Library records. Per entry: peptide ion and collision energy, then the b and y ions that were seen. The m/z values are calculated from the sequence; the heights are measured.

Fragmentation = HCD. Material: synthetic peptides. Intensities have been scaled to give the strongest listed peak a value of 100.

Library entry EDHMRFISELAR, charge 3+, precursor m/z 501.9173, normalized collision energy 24
175.119 11 y1
246.156 6 y2
335.142 11 b5 2+
359.240 22 y3
382.136 11 b3
408.677 17 b6 2+
465.219 17 b7 2+
488.283 17 y4
561.808 72 y9 2+
573.256 6 b9 2+
575.315 100 y5
630.338 39 y10 2+
687.851 11 y11 2+
688.399 11 y6
816.346 11 b6
835.467 6 y7

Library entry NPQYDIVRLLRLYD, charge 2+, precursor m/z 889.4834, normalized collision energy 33
340.162 20 b3
580.861 100 y9 2+
618.252 20 b5
684.891 40 b11 2+
741.433 20 b12 2+
783.936 20 y12 2+
792.461 20 y6
822.965 80 b13 2+
832.462 100 y13 2+

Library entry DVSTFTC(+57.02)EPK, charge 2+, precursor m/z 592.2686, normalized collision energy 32
147.113 6 y1
215.103 54 b2
244.166 48 y2
302.135 6 b3
373.208 6 y3
391.181 4 y6 2+
533.239 18 y4
634.286 44 y5
781.355 52 y6
882.403 28 y7
969.435 100 y8

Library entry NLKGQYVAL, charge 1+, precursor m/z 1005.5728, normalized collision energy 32
228.134 51 b2
356.229 21 b3
413.251 48 b4
541.309 100 b5
704.373 75 b6
778.446 67 y7
803.441 86 b7
874.478 60 b8

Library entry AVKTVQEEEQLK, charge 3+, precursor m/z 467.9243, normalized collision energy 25
147.113 7 y1
171.113 21 b2
260.197 6 y2
299.208 2 b3
314.195 7 b6 2+
378.716 2 b7 2+
388.255 5 y3
400.255 3 b4
452.225 3 y7 2+
499.324 9 b5
517.298 18 y4
616.330 100 y10 2+
627.382 6 b6
628.330 4 b11 2+
646.341 23 y5
665.864 16 y11 2+
756.425 2 b7
775.383 29 y6
903.442 2 y7
1002.510 1 y8
1103.558 3 y9

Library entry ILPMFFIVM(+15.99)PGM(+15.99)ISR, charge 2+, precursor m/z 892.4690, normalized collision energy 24
175.119 2 y1
227.175 7 b2
262.151 3 y2
324.228 4 b3
375.235 2 y3
455.269 3 b4
602.337 7 b5
665.338 3 y11 2+
676.345 45 y6
749.405 12 b6
779.385 100 y13 2+
823.380 30 y7
835.927 6 y14 2+
862.490 6 b7
922.448 32 y8
961.558 5 b8
1035.533 18 y9
1108.593 6 b9
1182.601 20 y10
1329.669 10 y11
1460.710 3 y12
1557.763 5 y13

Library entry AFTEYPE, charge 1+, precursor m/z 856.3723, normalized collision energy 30
219.113 15 b2
245.113 100 y2
320.160 20 b3
408.177 24 y3
449.203 15 b4
709.319 9 b6